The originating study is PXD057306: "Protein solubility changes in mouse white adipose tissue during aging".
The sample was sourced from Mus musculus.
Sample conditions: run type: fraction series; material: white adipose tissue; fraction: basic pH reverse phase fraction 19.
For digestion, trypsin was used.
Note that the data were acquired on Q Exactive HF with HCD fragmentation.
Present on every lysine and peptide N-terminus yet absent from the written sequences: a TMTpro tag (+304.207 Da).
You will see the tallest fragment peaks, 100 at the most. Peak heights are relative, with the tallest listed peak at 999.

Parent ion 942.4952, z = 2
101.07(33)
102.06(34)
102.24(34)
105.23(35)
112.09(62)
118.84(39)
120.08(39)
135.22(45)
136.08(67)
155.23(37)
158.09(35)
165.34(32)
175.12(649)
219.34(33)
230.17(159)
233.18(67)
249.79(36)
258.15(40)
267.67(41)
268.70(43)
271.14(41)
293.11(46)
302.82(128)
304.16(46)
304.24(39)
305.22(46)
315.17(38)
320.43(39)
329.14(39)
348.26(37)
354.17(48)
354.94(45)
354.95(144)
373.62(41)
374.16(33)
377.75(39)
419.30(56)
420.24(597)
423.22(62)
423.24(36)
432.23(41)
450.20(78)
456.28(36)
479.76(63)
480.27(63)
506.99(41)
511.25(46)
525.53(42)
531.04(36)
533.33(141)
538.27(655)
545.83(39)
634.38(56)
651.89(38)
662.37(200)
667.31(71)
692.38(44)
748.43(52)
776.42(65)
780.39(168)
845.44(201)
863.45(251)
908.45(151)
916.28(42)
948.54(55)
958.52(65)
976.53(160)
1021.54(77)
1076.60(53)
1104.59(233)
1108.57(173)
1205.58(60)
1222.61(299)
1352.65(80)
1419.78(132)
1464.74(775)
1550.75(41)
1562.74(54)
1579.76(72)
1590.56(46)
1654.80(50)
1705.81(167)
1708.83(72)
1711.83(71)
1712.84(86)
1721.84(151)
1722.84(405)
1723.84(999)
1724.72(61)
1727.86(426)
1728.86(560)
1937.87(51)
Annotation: 175.12 [y1], 304.16 [y2], 538.27 [y4], 667.31 [y5], 780.39 [y6], 908.45 [y7], 1021.54 [y8], 1108.57 [y9], 1222.61 [y10], 1464.74 [y12], 420.24 [b1], 533.33 [b2], 662.37 [b3], 776.42 [b4], 863.45 [b5], 976.53 [b6], 1104.59 [b7], 158.09 [y1-NH3], 450.20 [y3-NH3], 1205.58 [y10-NH3], 845.44 [b5-H2O], 958.52 [b6-H2O], 634.38 [a3], 948.54 [a6], 1076.60 [a7], 293.11 [internal YE], 315.17 [internal NSL], 101.07 [imm. Q], 102.06 [imm. E], 112.09 [imm. R-NH3], 136.08 [imm. Y], 305.22 [cleaved tag]
Sequence: DLENSLQIEAYER, probability 99%
Mods: only the fixed ones; Molecular formula: C75[13C]7H131N19[15N]2O29; Mass error: +8.6 ppm; Explained intensity: 50%; Bond coverage: 11 of 12; Protein: Serine/threonine-protein kinase MRCK beta (Cdc42bpb, Q7TT50); Position in protein: 433-445; Measured neutral mass: 1882.976 Da